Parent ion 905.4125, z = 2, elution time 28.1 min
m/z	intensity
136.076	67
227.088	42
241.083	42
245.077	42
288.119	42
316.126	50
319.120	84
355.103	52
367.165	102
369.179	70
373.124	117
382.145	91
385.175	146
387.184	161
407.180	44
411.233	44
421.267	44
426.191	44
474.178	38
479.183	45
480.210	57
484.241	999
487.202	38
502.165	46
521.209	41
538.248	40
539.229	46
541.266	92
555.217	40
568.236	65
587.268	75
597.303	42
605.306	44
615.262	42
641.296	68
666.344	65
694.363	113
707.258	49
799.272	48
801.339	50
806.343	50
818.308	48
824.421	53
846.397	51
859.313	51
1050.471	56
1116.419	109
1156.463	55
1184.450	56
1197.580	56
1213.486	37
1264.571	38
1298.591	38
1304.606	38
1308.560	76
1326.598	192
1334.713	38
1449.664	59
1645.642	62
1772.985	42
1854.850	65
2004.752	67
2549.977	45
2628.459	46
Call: GEEGEAGDEELPLPPGDV
Probability correct: 90%
PTMs: none
Error: +8.4 ppm
Explained intensity: 46%
Cleavages seen: 7 of 17
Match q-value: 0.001
Measured neutral mass: 1808.810 Da
Residues the ladder does not order: G1-E3, A6-L11, P15-V18
Assigned peaks: y5 484.241 | b13 1326.598 | y4 387.184 | b4 373.124 | y7 694.363 | b11 1116.419 | b13-H2O 1308.560 | y4-H2O 369.179 | b3 316.126 | b5 502.165 | a3 288.119 | internal-DE 245.077 | y6 597.303 | b6-H2O 555.217 | internal-DEEL 487.202 | a5 474.178 | b12 1213.486

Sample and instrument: The specimen is from Homo sapiens. Recorded for this sample: run type: fraction series; strain: IHW09023; material: HLA-homozygous B lymphoblastoid cells; medium: RPMI with 15% fetal bovine serum and sodium pyruvate; extract: HLA-DQ-bound peptides (SPVL3 antibody affinity eluate); fraction: RP-HPLC fraction 22. The workflow contained no protease digestion step. Measurements were performed with TripleTOF 5600 as the instrument.